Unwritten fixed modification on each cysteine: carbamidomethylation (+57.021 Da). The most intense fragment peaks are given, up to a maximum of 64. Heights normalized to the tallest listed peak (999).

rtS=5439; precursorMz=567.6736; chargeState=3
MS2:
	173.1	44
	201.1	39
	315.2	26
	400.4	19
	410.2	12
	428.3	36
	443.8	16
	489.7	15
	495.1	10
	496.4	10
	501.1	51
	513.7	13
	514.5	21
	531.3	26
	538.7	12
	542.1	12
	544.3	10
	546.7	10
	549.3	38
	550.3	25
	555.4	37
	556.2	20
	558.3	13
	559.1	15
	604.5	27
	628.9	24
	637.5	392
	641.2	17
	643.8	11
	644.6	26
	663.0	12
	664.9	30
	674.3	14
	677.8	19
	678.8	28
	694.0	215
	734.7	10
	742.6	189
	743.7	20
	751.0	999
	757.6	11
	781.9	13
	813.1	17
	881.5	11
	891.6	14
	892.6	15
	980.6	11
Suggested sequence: SLNLFVNIRPTTVVK
Estimated probability: 0.99
Modifications: none
Chemical formula: C78H133N21O21
Mass error: +0.3 ppm
Backbone bonds with an ion: 5 of 14
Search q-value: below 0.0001
Measured neutral mass: 1699.999 Da
Residues the ladder does not order: S1-L2, F5-V6, N7-R9, P10-K15
What each peak is:
* 201.1 = b2
* 315.2 = b3
* 501.1 = y13(3+)
* 514.5 = y9(2+)
* 637.5 = y11(2+)
* 644.6 = y6
* 694.0 = y12(2+)
* 751.0 = y13(2+)

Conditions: The sample is from Staphylococcus aureus subsp. aureus str. Newman. Conditions of this sample: strain: Newman; material: cells; medium: chemically defined medium without methionine; treatment: methionine addition after methionine deprivation; dose: 10 mM methionine; time: 240 min after methionine addition; method: Orbitrap Elite, label-free. Protein digestion was performed with trypsin. Peptide fragmentation: CID. Expect fragment mass errors of up to 0.5 m/z.